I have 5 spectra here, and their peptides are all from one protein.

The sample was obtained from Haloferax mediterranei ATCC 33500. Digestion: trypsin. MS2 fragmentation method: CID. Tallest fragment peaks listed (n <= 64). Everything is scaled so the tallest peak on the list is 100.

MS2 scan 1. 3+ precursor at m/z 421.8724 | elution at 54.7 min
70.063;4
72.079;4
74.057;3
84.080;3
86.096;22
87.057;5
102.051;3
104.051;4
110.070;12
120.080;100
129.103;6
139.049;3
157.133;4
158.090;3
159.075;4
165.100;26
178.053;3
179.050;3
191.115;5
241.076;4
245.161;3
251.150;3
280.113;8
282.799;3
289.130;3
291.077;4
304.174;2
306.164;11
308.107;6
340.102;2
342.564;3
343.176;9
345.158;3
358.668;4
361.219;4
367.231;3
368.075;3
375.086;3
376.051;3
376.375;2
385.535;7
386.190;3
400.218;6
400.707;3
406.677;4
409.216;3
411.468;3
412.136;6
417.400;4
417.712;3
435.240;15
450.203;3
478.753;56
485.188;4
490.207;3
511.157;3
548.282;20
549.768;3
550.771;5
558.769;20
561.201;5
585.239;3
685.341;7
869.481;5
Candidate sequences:
1. FC(+57.02)SALHLEMR (prob. 0.99)
Peak identities: immonium L/I at 86.096, immonium M at 104.051, immonium H at 110.070, immonium F at 120.080, y1-NH3 at 158.090, int(SA) at 159.075, int(LH) at 251.150, a2 at 280.113, y2-NH3 at 289.130, y2 at 306.164, b2 at 308.107, y5^2 at 343.176, b6^2 at 358.668, y7^2 at 435.240, y8^2 at 478.753, y4 at 548.282, y9-H2O^2 at 549.768, y9^2 at 558.769, y5 at 685.341, y7 at 869.481

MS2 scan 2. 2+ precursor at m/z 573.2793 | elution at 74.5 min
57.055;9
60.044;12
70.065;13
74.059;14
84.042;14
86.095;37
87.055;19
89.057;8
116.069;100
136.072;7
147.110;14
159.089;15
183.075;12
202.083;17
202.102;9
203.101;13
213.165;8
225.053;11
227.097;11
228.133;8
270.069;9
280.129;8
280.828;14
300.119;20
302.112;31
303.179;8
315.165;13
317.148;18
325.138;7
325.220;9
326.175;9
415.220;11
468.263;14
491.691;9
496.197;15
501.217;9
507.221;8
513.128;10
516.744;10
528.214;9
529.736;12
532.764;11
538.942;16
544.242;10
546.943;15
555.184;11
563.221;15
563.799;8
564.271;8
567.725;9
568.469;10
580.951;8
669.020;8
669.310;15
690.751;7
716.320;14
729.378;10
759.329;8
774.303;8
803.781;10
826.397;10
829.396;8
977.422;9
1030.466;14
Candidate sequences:
1. WDIETAINSP (prob. 0.99)
Peak identities: immonium S at 60.044, immonium P at 70.065, immonium T at 74.059, immonium L/I at 86.095, immonium N at 87.055, y1 at 116.069, a1 at 159.089, y2 at 203.101, y3-NH3 at 300.119, b2 at 302.112, int(INS) at 315.165, y3 at 317.148, b4 at 544.242, precursor-H2O^2 at 564.271, b6 at 716.320, b7 at 829.396, b9 at 1030.466

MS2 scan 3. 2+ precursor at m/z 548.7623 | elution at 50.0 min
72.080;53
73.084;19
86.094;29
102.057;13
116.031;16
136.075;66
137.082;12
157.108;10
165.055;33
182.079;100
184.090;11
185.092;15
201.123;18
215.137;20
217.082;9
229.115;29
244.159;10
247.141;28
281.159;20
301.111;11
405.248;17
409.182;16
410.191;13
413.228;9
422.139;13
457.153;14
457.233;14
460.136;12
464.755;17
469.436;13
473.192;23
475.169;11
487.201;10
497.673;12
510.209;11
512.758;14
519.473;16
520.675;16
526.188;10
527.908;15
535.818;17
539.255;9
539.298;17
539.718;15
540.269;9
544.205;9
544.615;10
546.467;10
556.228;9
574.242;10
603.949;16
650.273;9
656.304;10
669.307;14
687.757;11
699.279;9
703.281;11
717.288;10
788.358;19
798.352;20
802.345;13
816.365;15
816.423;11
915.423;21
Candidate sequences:
1. IDEETVEVY (prob. 0.90)
Peak identities: immonium V at 72.080, immonium L/I at 86.094, immonium Y at 136.075, y1 at 182.079, a2 at 201.123, b2 at 229.115, y3 at 410.191, b4 at 487.201, b6-H2O at 669.307, a7 at 788.358, b7-H2O at 798.352, b7 at 816.365, b8 at 915.423

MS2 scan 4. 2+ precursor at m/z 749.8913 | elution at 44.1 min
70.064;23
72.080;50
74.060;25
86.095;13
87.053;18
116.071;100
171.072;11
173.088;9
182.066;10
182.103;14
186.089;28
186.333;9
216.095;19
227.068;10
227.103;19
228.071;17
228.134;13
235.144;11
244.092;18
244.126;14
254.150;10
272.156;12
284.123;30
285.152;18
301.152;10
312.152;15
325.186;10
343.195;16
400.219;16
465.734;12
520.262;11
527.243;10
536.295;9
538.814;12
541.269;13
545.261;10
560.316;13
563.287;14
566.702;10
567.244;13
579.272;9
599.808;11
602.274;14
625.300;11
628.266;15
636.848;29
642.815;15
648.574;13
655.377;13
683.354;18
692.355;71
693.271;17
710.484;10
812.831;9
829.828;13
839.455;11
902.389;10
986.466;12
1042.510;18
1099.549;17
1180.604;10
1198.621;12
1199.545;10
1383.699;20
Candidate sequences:
1. LGTASDPKDTIVGQP (prob. 0.99)
Peak identities: immonium P at 70.064, immonium V at 72.080, immonium T at 74.060, immonium L/I at 86.095, y1 at 116.071, y2-NH3 at 227.103, y2 at 244.126, b3-H2O at 254.150, b3 at 272.156, y3-NH3 at 284.123, int(VGQ) at 285.152, y3 at 301.152, b4-H2O at 325.186, b4 at 343.195, y4 at 400.219, b6-H2O at 527.243, b11-H2O^2 at 541.269, b6 at 545.261, b12^2 at 599.808, b14-H2O^2 at 683.354, b14^2 at 692.355, y8-H2O at 839.455, b10 at 986.466, b11 at 1099.549, b12-H2O at 1180.604, b12 at 1198.621, b14 at 1383.699

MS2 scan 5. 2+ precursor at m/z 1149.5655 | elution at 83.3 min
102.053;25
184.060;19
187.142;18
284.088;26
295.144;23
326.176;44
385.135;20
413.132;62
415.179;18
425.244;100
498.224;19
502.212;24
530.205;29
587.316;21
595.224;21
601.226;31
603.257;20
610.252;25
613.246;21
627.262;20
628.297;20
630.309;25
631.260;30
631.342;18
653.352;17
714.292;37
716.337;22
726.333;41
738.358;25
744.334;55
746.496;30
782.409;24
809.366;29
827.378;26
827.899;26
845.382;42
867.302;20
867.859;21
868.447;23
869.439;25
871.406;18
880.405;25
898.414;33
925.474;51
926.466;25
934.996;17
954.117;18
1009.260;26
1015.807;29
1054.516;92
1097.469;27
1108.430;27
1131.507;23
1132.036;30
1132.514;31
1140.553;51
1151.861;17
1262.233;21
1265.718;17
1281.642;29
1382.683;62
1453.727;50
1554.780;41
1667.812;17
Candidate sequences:
1. EGDEVTLTATNIEGSQDIVHGL (prob. 0.99)
Peak identities: a1 at 102.053, b3-H2O at 284.088, y3 at 326.176, b4-H2O at 413.132, y4 at 425.244, a5 at 502.212, b5 at 530.205, a6 at 603.257, b6-H2O at 613.246, b6 at 631.260, y6 at 653.352, a7 at 716.337, b7-H2O at 726.333, b7 at 744.334, b8-H2O at 827.378, b8 at 845.382, y8 at 868.447, b9-H2O at 898.414, y9 at 925.474, y10 at 1054.516, b11 at 1131.507, b11 13C at 1132.514, precursor-H2O^2 at 1140.553, y12 at 1281.642, y13 at 1382.683, y14 at 1453.727, y15 at 1554.780

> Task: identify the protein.
Nitrous-oxide reductase (nosZ, I3R9L6).

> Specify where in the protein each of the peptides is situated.
LGTASDPKDTIVGQP (393-407), WDIETAINSP (437-446), IDEETVEVY (570-578), EGDEVTLTATNIEGSQDIVHGL (595-616), FCSALHLEMR (652-661).

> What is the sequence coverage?
The peptides include 66 of the 670 residues of the protein (10%).